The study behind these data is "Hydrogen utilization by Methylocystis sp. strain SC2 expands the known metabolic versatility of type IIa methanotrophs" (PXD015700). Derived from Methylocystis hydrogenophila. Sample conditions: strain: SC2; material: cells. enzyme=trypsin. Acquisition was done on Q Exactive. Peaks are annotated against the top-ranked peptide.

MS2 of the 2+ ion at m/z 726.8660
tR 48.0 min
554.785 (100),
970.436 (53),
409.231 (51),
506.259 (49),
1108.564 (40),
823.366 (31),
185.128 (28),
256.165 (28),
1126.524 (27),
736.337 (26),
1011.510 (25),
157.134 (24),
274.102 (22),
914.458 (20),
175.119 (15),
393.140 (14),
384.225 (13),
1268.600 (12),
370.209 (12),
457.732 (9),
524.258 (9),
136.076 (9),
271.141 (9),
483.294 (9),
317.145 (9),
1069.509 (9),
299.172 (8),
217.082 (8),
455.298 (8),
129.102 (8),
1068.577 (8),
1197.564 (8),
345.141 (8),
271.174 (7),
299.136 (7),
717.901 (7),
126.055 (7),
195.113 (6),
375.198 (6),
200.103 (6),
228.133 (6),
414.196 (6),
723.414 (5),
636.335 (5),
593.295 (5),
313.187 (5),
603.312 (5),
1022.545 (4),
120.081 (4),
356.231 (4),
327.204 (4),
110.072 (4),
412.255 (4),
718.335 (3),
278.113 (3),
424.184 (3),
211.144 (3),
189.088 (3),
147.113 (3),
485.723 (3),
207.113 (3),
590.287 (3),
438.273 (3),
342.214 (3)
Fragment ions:
ion	m/z
y1+ +R	175.119
y3+ +PH	409.231
y4+ +D	524.258
y6+ +PD	736.337
y7+ +S	823.366
y8+ +F	970.436
y8++	485.723
y9+ +V	1069.509
y10+ +G	1126.524
y11+ +A	1197.564
y12+ +A	1268.600
b2+ +AI	185.128
b3+ +A	256.165
b4+ +A	327.204
b5+ +G	384.225
b6+ +V	483.294
a2+	157.134
a5+	356.231
a6+	455.298
internal-AAG	200.103
internal-AGV	228.133
internal-AAGV	299.172
internal-IAAG	313.187
immonium H	110.072
immonium F	120.081
Proposed peptides:
* AIAAGVFSPDDPHR, probability 99%
Modifications: none | Chemical formula: C64H97N19O20 | Mass error: +1.2 ppm | Share of listed intensity explained: 47% | Backbone bonds with an ion: 10 of 13 | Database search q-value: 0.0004 | Observed mass: 1451.717 Da